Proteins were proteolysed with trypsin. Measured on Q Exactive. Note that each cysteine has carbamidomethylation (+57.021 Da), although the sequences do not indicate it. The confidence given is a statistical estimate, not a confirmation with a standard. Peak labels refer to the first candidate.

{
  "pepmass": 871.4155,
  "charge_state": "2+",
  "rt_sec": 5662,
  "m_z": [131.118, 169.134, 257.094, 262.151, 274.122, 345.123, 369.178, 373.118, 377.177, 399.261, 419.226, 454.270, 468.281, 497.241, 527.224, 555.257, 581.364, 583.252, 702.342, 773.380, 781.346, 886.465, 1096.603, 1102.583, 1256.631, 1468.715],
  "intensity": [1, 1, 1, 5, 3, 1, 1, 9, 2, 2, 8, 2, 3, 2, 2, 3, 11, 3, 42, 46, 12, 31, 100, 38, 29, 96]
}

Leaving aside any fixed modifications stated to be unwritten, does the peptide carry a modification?
Yes. Mods: deamidation on N12.

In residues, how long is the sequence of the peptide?
It has 15 residues.

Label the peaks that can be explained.
262.15 [y2 +SR] | 377.18 [y3 +D] | 702.34 [y6 +PLN[+0.9840]] | 773.38 [y7 +A] | 886.47 [y8 +L] | 1096.60 [y10 +PL] | 1256.63 [y11 +C] | 1468.72 [y13 +PD] | 274.12 [b2 +LC] | 373.12 [internal-CPD] | 583.25 [internal-PDCPL]

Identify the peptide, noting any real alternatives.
{"LCPDCPLLAPLN[+0.9840]DSR": "very likely"}

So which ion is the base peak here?
The peak at m/z 1096.603 is the ion y10, which here means the last 10 residues (PLLAPLNDSR), charge 1+.

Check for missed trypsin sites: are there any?
There are none.

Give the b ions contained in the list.
b2.

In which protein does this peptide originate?
Alpha-2-HS-glycoprotein (AHSG, P12763, Bos taurus), residues 145 to 159.